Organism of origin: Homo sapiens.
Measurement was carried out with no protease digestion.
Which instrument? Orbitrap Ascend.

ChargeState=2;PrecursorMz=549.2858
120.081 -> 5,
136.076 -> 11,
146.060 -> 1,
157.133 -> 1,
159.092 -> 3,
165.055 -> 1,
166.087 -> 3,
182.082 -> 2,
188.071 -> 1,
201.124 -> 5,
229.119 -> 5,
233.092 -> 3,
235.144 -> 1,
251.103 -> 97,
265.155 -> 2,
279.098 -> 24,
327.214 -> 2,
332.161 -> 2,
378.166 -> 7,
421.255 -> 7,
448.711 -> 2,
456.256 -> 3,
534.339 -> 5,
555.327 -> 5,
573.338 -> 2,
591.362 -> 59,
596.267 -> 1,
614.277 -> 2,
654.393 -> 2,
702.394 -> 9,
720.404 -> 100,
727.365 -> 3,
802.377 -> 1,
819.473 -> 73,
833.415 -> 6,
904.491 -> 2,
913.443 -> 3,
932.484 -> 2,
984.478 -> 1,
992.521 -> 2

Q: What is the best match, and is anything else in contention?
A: DYVEGLRVF
Confidence: firm

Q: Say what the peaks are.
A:
166.087 → y1
265.155 → y2
421.255 → y3
534.339 → y4
591.362 → y5
720.404 → y6
819.473 → y7
279.098 → b2
378.166 → b3
833.415 → b7
932.484 → b8
702.394 → y6-H2O
251.103 → a2
904.491 → a8
201.124 → int VE-CO
229.119 → int VE
327.214 → int GLR
456.256 → int EGLR
120.081 → Imm-F
136.076 → Imm-Y

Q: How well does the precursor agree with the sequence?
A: The calculated m/z equals 549.2849; accordingly, the error equals +1.6 ppm.

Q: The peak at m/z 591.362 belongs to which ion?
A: The m/z 591.362 peak is y5, meaning the last 5 residues (GLRVF), charge 1+.

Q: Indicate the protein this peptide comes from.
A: Myosin light polypeptide 6 (MYL6, P60660), residues 88 to 96.